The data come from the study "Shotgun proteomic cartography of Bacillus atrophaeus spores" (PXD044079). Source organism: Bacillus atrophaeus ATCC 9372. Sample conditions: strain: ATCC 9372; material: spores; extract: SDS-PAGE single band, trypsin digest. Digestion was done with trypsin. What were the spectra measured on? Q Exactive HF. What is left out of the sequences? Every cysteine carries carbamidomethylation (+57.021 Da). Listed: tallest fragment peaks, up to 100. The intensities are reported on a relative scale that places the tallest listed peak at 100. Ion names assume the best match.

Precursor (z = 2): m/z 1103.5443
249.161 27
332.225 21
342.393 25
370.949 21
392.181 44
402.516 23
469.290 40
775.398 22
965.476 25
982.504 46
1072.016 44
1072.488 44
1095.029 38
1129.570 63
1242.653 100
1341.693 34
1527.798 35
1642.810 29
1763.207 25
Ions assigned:
| m/z | ion |
|---|---|
| 1242.653 | y11+ |
| 1129.570 | y10+ |
| 982.504 | y9+ |
| 392.181 | b3+ |
| 469.290 | y4+ |
| 1095.029 | parent-NH3++ |
| 1527.798 | y14+ |
| 1642.810 | y15+ |
| 249.161 | a2+ |
| 965.476 | y18++ |
| 332.225 | y3+ |
Candidate: LYDATDGEVLFNGENVHGKK - fairly high, 90%
Modifications: none
Elemental formula: C97H148N26O33
Calculated monoisotopic mass: 2205.0702 Da
Precursor mass error: +1.7 ppm
Explained intensity: 66%
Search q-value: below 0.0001
Protein match: Oligopeptide ABC transporter ATP-binding protein (BATR1942_03370, A0ABN3Z9S8)
Protein's organism: Bacillus atrophaeus
Residues the ladder does not order: L1-Y2, A4-T5, G7-V9, N12-V16, G18-K20